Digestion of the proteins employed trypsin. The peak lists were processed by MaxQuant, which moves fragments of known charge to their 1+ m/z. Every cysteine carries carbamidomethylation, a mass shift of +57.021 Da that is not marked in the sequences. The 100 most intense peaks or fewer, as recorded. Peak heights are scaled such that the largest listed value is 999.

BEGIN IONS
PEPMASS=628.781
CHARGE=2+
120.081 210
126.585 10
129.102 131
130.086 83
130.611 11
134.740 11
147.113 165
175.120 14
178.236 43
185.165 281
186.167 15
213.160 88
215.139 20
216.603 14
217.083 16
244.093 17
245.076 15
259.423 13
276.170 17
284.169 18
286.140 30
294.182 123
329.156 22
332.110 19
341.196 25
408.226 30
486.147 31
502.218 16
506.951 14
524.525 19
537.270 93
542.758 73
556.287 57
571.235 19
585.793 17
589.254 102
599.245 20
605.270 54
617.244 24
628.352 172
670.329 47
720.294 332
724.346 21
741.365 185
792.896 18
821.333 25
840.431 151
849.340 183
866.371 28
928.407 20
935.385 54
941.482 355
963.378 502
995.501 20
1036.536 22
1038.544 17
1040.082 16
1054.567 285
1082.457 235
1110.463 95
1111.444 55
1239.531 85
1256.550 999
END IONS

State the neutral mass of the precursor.
It comes to 1255.547 Da, via (m/z − 1.00728) × 2.

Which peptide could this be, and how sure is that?
GDRFEDENFK [0.99]

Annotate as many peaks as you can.
- F immonium, 120.081
- y1-H2O, 129.102
- y1-NH3, 130.086
- y1, 147.113
- y2-H2O, 276.170
- y2, 294.182
- b3, 329.156
- y3, 408.226
- y4, 537.270
- y8++, 542.758
- b5, 605.270
- b6, 720.294
- b7, 849.340
- y7, 928.407
- a8, 935.385
- b8, 963.378
- parent, 1256.550

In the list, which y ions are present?
y1, y2, y3, y4, y7 and y8.